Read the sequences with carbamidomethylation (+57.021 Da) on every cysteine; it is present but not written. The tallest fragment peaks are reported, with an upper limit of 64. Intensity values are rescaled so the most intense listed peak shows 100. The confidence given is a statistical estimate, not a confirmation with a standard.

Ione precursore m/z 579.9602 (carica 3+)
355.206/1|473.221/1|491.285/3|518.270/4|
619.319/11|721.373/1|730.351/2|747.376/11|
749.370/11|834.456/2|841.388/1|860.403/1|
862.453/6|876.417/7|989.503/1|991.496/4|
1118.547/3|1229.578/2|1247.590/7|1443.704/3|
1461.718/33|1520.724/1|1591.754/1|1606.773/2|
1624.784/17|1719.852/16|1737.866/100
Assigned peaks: y3 (355.206); int K[+86.0368]EE (473.221); b3 (491.285); y4 (518.270); y5 (619.319); a5 (721.373); y6-NH3 (730.351); y6 (747.376); b5 (749.370); a6 (834.456); b6 (862.453); y7 (876.417); y8 (989.503); b7 (991.496); y9 (1118.547); y10-H2O (1229.578); y10 (1247.590); y11-H2O (1443.704); y11 (1461.718); b11 (1520.724); b12 (1591.754); y12-H2O (1606.773); y12 (1624.784); p (1737.866)
Peptide matches:
1. LYK[+86.0368]EELEQTYHAK (80%)
Observed mass: 1736.859 Da

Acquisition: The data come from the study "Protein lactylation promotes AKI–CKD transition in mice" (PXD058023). The sample analysed here came from Mus musculus. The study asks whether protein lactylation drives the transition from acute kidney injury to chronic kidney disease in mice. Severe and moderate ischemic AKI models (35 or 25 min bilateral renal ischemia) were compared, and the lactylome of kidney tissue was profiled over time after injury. The sample: material: kidney. The proteins were cleaved with trypsin. Tandem mass spectra were obtained on timsTOF Pro. Multiply charged fragments may be listed at their singly charged m/z, since the data were charge-deconvoluted.